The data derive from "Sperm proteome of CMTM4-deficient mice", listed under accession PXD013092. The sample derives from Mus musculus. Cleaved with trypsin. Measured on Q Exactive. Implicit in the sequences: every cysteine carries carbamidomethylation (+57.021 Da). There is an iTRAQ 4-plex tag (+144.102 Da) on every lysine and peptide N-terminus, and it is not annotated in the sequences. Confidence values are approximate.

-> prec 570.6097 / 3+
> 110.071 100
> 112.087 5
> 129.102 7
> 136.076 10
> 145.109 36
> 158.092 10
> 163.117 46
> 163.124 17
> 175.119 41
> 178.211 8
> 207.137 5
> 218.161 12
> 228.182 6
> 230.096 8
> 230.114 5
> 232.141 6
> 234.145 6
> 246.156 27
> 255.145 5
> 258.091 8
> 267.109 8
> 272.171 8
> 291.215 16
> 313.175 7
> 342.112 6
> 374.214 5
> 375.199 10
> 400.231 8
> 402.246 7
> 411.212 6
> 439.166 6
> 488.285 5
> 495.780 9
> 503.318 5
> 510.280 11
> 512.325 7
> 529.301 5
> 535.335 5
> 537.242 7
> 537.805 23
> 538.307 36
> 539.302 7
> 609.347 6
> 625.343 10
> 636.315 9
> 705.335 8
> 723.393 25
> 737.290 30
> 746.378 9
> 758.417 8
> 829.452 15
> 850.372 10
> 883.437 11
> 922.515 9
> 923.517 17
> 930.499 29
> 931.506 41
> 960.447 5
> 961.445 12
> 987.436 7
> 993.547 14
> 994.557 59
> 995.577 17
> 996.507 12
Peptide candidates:
- HEVVNHLSCDEAR - confident
Mods: only the fixed ones; Error: -0.0 ppm; Cleavages seen: 9 of 12; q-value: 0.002; Source protein: Sperm acrosome-associated protein 9 (Spaca9, Q7TPM5); Location: 119-131; Species: Mus musculus; Measured neutral mass: 1708.807 Da; Cleavage: one end was not made by the enzyme
Interpreted peaks:
- 110.071: immonium H
- 112.087: immonium R-NH3
- 145.109: cleaved tag
- 158.092: y1-NH3+
- 175.119: y1+
- 246.156: y2+
- 375.199: y3+
- 411.212: b2+
- 510.280: b3+
- 609.347: b4+
- 723.393: b5+
- 737.290: y6+
- 850.372: y7+
- 987.436: y8+